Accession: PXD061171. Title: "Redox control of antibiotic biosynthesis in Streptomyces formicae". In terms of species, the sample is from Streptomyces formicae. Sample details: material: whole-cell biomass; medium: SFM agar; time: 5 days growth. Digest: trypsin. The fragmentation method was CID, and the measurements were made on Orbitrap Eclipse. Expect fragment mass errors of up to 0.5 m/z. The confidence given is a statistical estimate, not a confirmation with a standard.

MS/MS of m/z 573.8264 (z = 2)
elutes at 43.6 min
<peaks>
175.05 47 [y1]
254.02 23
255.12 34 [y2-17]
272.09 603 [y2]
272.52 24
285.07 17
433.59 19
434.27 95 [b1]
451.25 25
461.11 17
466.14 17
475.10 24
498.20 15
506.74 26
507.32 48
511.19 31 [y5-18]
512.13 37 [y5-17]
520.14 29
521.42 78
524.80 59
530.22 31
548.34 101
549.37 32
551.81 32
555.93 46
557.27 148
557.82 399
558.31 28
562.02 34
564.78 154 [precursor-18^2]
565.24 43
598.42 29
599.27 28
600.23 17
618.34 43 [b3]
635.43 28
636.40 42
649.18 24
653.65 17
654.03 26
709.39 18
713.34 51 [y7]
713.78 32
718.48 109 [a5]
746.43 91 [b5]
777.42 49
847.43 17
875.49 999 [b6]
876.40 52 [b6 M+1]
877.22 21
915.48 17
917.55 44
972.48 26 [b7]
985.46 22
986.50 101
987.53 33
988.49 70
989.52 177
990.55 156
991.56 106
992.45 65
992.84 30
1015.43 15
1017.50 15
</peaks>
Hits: {"(+304.21)-ELAGAEPR": "almost certain, 99%"}
Modifications: a TMTpro tag on the N-terminus | Chemical formula: C43[13C]7H84N12[15N]2O16 | Mass error: +1.5 ppm | Explained intensity: 49% | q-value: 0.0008 | Protein: Methyltransferase (KY5_2284c, A0A291Q6S1) | Protein positions: 135-142 | Taxon: Streptomyces formicae